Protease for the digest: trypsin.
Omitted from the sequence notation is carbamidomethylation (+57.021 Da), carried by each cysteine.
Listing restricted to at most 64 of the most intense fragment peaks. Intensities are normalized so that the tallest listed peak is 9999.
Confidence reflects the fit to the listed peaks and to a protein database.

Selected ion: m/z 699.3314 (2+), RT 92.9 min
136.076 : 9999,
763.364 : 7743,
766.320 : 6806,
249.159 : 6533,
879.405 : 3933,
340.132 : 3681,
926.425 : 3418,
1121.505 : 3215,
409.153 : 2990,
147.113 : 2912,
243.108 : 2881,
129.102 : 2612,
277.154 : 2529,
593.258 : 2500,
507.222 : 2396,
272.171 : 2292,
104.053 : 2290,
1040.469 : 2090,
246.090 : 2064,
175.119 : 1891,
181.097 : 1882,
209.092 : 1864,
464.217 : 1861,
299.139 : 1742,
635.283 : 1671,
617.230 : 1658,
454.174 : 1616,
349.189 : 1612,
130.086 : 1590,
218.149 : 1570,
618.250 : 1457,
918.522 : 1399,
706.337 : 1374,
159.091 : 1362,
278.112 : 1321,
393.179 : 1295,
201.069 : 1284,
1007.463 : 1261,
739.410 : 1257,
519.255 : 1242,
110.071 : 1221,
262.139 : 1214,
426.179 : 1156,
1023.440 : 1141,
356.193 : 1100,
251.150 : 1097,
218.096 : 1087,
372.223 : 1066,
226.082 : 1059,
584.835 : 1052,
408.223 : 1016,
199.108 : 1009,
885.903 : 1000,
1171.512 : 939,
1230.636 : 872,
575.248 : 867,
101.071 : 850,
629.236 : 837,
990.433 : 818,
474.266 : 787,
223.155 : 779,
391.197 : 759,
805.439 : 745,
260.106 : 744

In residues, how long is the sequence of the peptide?
11 residues long.

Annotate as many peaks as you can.
y1 +K at 147.113, y2 +D at 262.139, y3 +M at 393.179, y4 +N at 507.222, y5 +Q at 635.283, y6 +M at 766.320, y7 +L at 879.405, y8 +Q at 1007.463, y9 +N at 1121.505, b2 +LY at 277.154, b3 +N at 391.197, b4 +Q at 519.255, y1-H2O at 129.102, y1-NH3 at 130.086, y5-NH3 at 618.250, y8-NH3 at 990.433, a2 at 249.159, internal-NM-CO at 218.096, internal-NQ at 243.108, internal-NM at 246.090, internal-MQ at 260.106, internal-YN at 278.112, internal-NQL at 356.193, imm. Q at 101.071, imm. M at 104.053, imm. Y at 136.076

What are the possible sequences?
LYNQLMQNMDK 99%

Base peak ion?
The annotation at m/z 136.076 is imm. Y, which stands for the immonium ion of tyrosine.

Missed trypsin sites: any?
Zero.

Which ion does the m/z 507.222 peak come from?
m/z: 507.222 | Ion: y4 | Description: the last 4 residues (NMDK), charge 1+